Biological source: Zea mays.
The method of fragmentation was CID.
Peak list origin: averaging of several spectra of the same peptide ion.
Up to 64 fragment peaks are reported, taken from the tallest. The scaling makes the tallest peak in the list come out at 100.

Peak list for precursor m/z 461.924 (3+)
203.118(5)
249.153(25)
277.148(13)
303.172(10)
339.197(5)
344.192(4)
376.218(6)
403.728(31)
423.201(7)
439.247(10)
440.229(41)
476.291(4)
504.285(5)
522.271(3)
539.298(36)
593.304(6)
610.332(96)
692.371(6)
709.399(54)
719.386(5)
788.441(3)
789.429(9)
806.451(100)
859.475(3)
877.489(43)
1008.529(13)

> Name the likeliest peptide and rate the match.
YLVMAPVAVHGAR (very strong, 99%)

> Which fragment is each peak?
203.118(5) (none)
249.153(25) (a2)
277.148(13) (b2)
303.172(10) (y3)
339.197(5) (internal APVA)
344.192(4) (internal LVM)
376.218(6) (b3)
403.728(31) (y8(2+))
423.201(7) (y4-17)
439.247(10) (y9(2+))
440.229(41) (y4)
476.291(4) (none)
504.285(5) (internal PVAVH)
522.271(3) (y5-17)
539.298(36) (y5)
593.304(6) (y6-17)
610.332(96) (y6)
692.371(6) (y7-17)
709.399(54) (y7)
719.386(5) (none)
788.441(3) (none)
789.429(9) (y8-17)
806.451(100) (y8)
859.475(3) (none)
877.489(43) (y9)
1008.529(13) (y10)

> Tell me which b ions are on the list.
b2 and b3.

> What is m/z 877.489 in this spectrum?
The peak at m/z 877.489 is the ion y9, which here means the last 9 residues (APVAVHGAR), charge 1+.